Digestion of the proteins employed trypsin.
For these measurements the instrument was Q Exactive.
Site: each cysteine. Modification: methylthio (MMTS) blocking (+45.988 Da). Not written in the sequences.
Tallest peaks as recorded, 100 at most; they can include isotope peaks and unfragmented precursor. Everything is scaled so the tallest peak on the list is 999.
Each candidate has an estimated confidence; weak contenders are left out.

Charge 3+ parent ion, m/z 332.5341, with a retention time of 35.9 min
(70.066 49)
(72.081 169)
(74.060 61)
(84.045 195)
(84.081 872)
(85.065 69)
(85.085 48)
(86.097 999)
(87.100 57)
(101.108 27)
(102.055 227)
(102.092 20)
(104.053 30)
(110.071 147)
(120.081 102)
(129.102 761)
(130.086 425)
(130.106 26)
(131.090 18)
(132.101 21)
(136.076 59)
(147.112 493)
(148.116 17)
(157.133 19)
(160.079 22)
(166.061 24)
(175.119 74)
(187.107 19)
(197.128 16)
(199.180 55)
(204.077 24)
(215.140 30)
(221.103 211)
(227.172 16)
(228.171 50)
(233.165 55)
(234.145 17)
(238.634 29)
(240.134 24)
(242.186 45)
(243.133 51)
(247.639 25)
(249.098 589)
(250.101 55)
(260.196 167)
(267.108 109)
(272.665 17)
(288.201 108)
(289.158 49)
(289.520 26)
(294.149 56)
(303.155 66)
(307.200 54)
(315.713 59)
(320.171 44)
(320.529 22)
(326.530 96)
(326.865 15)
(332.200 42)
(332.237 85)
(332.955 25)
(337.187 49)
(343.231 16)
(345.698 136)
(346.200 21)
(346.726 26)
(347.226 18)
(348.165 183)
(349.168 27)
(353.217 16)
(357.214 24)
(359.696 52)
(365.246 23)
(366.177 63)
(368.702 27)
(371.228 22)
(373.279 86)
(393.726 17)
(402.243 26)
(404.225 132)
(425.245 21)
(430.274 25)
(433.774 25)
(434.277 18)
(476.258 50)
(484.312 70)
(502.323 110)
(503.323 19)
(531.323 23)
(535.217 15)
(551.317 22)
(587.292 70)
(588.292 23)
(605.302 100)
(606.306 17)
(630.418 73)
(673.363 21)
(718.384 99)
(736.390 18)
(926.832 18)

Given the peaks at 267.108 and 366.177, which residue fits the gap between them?
The match is valine (V): gap 99.069, residue mass 99.068.

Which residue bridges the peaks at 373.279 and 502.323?
gap=129.044; residue=glutamate (E); residue mass=129.043

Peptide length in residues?
It has 8 residues.

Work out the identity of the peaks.
147.112 = y1; 74.060 = y1++; 260.196 = y2; 373.279 = y3; 502.323 = y4; 630.418 = y5; 315.713 = y5++; 365.246 = y6++; 433.774 = y7++; 289.520 = y7+++; 267.108 = b2; 366.177 = b3; 247.639 = b4++; 736.390 = b6; 368.702 = b6++; 425.245 = b7++; 129.102 = y1-H2O; 130.086 = y1-NH3; 242.186 = y2-H2O; 484.312 = y4-H2O; 307.200 = y5-NH3++; 249.098 = b2-H2O; 348.165 = b3-H2O; 476.258 = b4-H2O; 238.634 = b4-H2O++; 605.302 = b5-H2O; 303.155 = b5-H2O++; 718.384 = b6-H2O; 359.696 = b6-H2O++; 102.055 = a1; 326.530 = prec-H2O+++; 215.140 = EL-CO internal; 228.171 = VK internal; 243.133 = EL internal; 353.217 = KEL-H2O internal; 357.214 = VKE internal; 371.228 = KEL internal; 72.081 = immonium V; 84.045 = immonium E-H2O; 84.081 = immonium K-NH3; 86.097 = immonium L/I; 101.108 = immonium K; 110.071 = immonium H; 85.085 = immonium K-NH3 isotope; 87.100 = immonium L/I isotope; 130.106 = y1-H2O isotope; 131.090 = y1-NH3 isotope; 148.116 = y1 isotope; 250.101 = b2-H2O isotope; 326.865 = prec-H2O+++ isotope; 349.168 = b3-H2O isotope; 434.277 = y7++ isotope; 503.323 = y4 isotope; 606.306 = b5-H2O isotope

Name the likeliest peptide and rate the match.
EHVKELLK
Assignment confidence: 0.99
Competing matches: none found